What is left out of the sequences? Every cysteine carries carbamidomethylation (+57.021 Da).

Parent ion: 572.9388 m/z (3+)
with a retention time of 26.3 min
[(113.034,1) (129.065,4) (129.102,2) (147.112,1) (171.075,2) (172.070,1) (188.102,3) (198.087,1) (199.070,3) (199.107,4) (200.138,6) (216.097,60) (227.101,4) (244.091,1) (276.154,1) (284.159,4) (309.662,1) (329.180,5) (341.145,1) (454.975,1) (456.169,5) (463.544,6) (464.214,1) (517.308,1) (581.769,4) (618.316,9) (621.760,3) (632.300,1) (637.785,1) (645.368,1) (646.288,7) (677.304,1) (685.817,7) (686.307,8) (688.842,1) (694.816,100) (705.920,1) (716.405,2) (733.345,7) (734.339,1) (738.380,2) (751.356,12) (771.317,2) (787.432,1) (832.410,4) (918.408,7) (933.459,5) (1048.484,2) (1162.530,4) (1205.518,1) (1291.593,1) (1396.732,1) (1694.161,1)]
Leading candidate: TNIPENDTVDGREEK (secure)
Mods: none
Molecular formula: C69H113N21O30
Precursor error: -1.0 ppm
Matched intensity: 84%
Bond coverage: 11 of 14
Protein: Protein TFG (TFG, Q92734)
Organism: Homo sapiens
Neutral mass: 1715.795 Da
Order not shown by the fragments: T1-N2, G11-E13
Fragment annotation:
y1 147.11
y2 276.15
y5 618.32
y5^2 309.66
y6 733.35
y7 832.41
y8 933.46
y9 1048.48
y10 1162.53
y10^2 581.77
y11^2 646.29
y12^2 694.82
y12^3 463.54
y13^2 751.36
b2 216.10
b3 329.18
y1-H2O 129.10
y12-H2O^2 685.82
y12-NH3^2 686.31
b2-H2O 198.09
b2-NH3 199.07
a2 188.10
PE-CO internal 199.11
PE internal 227.10
EN internal 244.09
PEN internal 341.15
PEND internal 456.17

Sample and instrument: Species: Homo sapiens. Fragmentation mode: HCD.